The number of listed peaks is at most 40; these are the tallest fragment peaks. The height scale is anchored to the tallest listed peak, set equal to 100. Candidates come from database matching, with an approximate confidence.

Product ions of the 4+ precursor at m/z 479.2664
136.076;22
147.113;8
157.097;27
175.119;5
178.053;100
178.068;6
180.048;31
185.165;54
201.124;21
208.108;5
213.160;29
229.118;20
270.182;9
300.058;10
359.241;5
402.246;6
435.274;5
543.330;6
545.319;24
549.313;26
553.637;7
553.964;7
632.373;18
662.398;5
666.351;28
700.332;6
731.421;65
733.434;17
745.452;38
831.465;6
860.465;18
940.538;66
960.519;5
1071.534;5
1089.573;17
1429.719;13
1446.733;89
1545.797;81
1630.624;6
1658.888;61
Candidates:
* VGVLVDNKMQMRPWLK - 0.99
Formula: C86H144N24O21S2
Cleavages seen: 8 of 15
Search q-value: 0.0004
Protein match: Vitellogenin (NEMVEDRAFT_v1g205229, A7S177)
Species: Nematostella vectensis
Neutral mass: 1913.036 Da
Peak assignments: y1 = 147.11 | b2 = 157.10 | internal-GVL = 270.18 | y4 = 543.33 | y13^3 = 553.64 | y10^2 = 666.35 | y8 = 1089.57 | y11-17 = 1429.72 | y11 = 1446.73 | y12 = 1545.80 | y13 = 1658.89

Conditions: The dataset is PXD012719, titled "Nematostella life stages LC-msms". The sample originates from Nematostella vectensis. enzyme=trypsin. Measurements were performed with Q Exactive as the instrument. Multiply charged fragments may be listed at their singly charged m/z, since the data were charge-deconvoluted.